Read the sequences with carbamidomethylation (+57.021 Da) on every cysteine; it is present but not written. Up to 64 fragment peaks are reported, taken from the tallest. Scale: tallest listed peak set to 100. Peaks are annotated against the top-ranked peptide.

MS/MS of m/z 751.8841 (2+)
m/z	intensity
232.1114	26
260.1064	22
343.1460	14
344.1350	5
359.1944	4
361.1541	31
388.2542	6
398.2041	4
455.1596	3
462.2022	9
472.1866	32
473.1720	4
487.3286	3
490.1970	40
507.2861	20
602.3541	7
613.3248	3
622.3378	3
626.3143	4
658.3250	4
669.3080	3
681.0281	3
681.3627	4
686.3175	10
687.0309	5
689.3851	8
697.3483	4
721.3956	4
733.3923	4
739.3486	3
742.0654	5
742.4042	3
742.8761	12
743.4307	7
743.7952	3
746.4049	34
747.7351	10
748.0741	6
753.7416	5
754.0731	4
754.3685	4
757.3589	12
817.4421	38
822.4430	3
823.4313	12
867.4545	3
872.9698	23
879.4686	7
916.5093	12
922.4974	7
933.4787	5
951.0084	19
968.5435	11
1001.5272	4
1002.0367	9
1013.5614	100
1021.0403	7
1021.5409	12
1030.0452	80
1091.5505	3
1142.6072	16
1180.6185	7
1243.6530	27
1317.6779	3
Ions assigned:
| m/z | ion |
|---|---|
| 388.2542 | y4 |
| 487.3286 | y5 |
| 602.3541 | y6 |
| 689.3851 | y7 |
| 746.4049 | y8 |
| 817.4421 | y9 |
| 916.5093 | y10 |
| 1013.5614 | y11 |
| 507.2861 | y11^2 |
| 1142.6072 | y12 |
| 1243.6530 | y13 |
| 260.1064 | b2 |
| 361.1541 | b3 |
| 490.1970 | b4 |
| 686.3175 | b6 |
| 757.3589 | b7 |
| 613.3248 | y13-H2O^2 |
| 343.1460 | b3-H2O |
| 472.1866 | b4-H2O |
| 739.3486 | b7-H2O |
| 232.1114 | a2 |
| 462.2022 | a4 |
| 658.3250 | a6 |
| 742.8761 | precursor-H2O^2 |
First choice: CVTEPVAGSDVAGIK
Confidence: 0.99
Formula: C63H107N17O23S | Matched intensity: 61% | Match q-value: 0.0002 | Precursor neutral mass: 1501.754 Da | Residues the ladder does not order: C1-V2, A12-K15

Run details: In terms of species, the sample is from Adineta vaga. Digestion was done with trypsin. Tandem mass spectra were obtained on timsTOF Pro.